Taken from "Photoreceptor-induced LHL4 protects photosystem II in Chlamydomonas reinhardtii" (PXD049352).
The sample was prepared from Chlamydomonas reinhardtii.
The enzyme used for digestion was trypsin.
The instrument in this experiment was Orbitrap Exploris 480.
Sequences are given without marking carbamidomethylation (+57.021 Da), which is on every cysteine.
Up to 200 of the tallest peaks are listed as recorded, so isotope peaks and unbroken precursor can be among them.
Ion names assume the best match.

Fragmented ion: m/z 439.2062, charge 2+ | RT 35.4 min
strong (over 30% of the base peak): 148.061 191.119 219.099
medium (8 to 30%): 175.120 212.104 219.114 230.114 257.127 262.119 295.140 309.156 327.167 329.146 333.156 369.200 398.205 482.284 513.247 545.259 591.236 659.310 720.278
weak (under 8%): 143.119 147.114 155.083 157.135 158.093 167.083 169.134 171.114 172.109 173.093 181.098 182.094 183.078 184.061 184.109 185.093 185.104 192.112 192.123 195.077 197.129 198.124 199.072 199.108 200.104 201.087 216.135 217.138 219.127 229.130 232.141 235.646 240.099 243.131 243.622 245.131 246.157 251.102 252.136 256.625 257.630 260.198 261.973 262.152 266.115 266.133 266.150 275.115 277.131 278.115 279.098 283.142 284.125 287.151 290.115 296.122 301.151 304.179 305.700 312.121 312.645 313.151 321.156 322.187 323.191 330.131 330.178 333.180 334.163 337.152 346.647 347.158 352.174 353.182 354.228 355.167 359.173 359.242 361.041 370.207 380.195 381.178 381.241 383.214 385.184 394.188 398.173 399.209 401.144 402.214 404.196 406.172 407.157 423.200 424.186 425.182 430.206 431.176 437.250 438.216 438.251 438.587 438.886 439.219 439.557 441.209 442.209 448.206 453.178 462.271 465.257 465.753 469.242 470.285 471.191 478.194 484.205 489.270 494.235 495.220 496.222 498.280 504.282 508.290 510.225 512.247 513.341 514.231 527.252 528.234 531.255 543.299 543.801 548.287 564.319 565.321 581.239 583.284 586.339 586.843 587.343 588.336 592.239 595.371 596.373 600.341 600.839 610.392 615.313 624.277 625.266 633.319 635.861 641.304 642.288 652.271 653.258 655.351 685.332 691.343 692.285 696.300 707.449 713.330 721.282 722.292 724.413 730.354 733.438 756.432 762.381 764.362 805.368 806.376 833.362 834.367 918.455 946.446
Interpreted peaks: 148.061 y1; 191.119 a2; 219.099 y2; 219.114 b2; 333.156 b3; 327.167 PTQ internal; 309.156 PTQ-H2O internal; 545.259 y5; 398.205 PTQA internal; 212.104 NP internal; 295.140 NPT-H2O internal; 262.119 FN internal; 513.247 b5-H2O; 329.146 y3-H2O; 230.114 TQ internal; 659.310 b6; 199.108 PT internal; 201.087 y2-H2O; 171.114 PT-CO internal; 642.288 b6-NH3; 441.209 NPTQ internal; 181.098 PT-H2O internal; 313.151 NPT internal; 531.255 b5; 200.104 QA internal; 283.142 TQA-H2O internal; 641.304 b6-H2O; 730.354 b7; 301.151 TQA internal; 399.209 PTQA internal M+1; 172.109 QA-CO internal; 347.158 y3; 528.234 y5-NH3; 430.206 b4; 713.330 b7-NH3; 334.163 b3 M+1; 330.131 y3-NH3; 514.231 b5-NH3; 448.206 y4; 192.123 a2 M+1; 442.209 NPTQ internal M+1; 527.252 y5-H2O; 184.109 NP-CO internal; 431.176 y4-NH3; 359.173 FNP internal; 402.214 a4
Call: AFNPTQAE
Match probability: 0.98
Matched intensity: 52%
Bonds covered: 6 of 7
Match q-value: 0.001
Organism: Chlamydomonas reinhardtii
Peptide ends: one end was not made by the enzyme